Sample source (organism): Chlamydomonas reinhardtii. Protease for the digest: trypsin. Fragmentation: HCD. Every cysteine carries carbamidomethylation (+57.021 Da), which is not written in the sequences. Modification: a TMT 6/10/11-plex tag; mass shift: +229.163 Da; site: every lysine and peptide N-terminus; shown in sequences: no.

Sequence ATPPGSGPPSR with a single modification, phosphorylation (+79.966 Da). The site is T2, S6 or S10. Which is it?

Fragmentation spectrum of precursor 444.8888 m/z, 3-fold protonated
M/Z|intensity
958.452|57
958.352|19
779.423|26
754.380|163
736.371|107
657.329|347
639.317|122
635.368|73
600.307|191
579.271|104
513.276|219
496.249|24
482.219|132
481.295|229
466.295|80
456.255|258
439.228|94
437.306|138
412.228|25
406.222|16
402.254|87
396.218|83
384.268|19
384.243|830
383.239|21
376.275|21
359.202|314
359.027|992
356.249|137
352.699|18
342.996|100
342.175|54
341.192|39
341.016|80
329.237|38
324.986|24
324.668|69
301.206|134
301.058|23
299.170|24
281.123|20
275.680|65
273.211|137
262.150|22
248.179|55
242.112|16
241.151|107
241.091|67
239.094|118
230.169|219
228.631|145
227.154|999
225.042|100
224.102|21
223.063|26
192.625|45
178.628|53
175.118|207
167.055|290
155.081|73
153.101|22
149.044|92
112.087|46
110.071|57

The fragment evidence, y6 at 600.307, y7 at 657.329 and y8 at 754.380, agrees with T2 but not with S6. The modification must be on T2, not on S10, to fit y3 at 359.202, y4 at 456.255 and y7 at 657.329. Position of the modification: T2. Written out: AT[Phospho]PPGSGPPSR.

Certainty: very strong, 99%
Labelled peaks:
immonium R-NH3: 112.087
internal PG: 155.081
y1: 175.118
internal PGS-H2O: 224.102
y4^2: 228.631
tag ion: 230.169
internal PGS: 242.112
y2: 262.150
a1: 273.211
b1: 301.206
y3-H2O: 341.192
y3-NH3: 342.175
y3: 359.202
b2-H3PO4: 384.243
p-H3PO4^3: 412.228
y4-NH3: 439.228
y4: 456.255
b3-H3PO4: 481.295
b2: 482.219
y5-NH3: 496.249
y5: 513.276
b3: 579.271
y6: 600.307
b5-H3PO4: 635.368
y7-H2O: 639.317
y7: 657.329
y8-H2O: 736.371
y8: 754.380
b7-H3PO4: 779.423